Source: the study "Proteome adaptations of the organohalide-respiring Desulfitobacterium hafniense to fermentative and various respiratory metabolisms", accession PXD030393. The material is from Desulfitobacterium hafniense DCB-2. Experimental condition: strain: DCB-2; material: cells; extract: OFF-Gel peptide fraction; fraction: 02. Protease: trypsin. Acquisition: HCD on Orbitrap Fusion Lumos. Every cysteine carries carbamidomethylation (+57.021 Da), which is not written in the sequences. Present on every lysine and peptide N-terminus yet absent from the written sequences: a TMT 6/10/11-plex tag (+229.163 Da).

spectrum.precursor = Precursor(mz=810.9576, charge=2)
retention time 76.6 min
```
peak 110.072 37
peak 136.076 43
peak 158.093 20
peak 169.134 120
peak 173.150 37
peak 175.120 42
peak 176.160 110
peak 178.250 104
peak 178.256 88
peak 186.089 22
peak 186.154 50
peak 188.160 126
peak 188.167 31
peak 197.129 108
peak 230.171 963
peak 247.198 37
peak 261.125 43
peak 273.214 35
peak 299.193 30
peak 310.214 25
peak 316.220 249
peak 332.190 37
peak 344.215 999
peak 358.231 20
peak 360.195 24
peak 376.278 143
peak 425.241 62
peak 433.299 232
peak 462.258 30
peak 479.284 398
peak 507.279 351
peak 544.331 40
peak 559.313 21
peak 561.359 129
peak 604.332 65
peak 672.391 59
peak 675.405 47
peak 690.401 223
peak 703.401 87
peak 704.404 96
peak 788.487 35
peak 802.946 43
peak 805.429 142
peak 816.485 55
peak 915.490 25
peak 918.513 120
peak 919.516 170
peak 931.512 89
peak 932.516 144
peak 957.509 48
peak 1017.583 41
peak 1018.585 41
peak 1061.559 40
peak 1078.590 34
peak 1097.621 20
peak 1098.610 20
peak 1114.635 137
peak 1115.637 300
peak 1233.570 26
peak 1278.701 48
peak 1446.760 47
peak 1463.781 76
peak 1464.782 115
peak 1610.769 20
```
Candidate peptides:
1) NYPVLDEQGK - near certain, 99%
Calculated monoisotopic mass: 1619.8925 Da
Mass error: +5.0 ppm
Matched intensity: 71%
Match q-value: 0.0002
Taxon: Desulfitobacterium hafniense
Neutral mass: 1619.901 Da
Stretches of unproven order: none
What each peak is:
- 136.08: Y immonium
- 158.09: internal QG-28
- 169.13: internal PV-28
- 186.09: internal QG
- 197.13: internal PV
- 230.17: whole tag
- 261.13: internal YP
- 310.21: internal PVL
- 316.22: a1
- 344.22: b1
- 360.20: internal YPV
- 376.28: y1
- 425.24: internal PVLD
- 433.30: y2
- 479.28: a2
- 507.28: b2
- 544.33: y3-17
- 561.36: y3
- 604.33: b3
- 672.39: y4-18
- 675.41: a4
- 690.40: y4
- 703.40: b4
- 788.49: a5
- 805.43: y5
- 816.49: b5
- 918.51: y6
- 931.51: b6
- 1017.58: y7
- 1018.59: y7 iso1
- 1114.64: y8